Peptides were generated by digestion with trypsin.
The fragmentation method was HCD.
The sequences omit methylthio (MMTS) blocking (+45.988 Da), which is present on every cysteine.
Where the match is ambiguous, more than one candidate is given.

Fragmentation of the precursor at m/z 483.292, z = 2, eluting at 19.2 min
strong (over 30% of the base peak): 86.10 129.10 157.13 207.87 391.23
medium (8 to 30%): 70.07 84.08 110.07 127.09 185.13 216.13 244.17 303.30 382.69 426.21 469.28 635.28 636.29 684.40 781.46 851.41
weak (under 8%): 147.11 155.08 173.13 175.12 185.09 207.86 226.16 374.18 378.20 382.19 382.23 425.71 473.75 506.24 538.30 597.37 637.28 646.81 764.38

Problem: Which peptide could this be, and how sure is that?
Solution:
* AIPSKPQPK: 0.99

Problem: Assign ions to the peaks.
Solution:
P immonium	70.07
K-NH3 immonium	84.08
L/I immonium	86.10
y1-H2O	129.10
y1	147.11
a2	157.13
internal PS	185.09
b2	185.13
internal SK	216.13
y2-H2O	226.16
y2	244.17
y7-H2O^2	382.23
y7^2	391.23
y4	469.28
internal PSKPQ	538.30
y5	597.37
y6	684.40
y7	781.46

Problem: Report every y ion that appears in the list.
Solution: y1, y2, y4, y5, y6 and y7.

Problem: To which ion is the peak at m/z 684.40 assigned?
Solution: m/z: 684.40 | Ion: y6 | Description: the last 6 residues (SKPQPK), charge 1+

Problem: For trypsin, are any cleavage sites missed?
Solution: None present.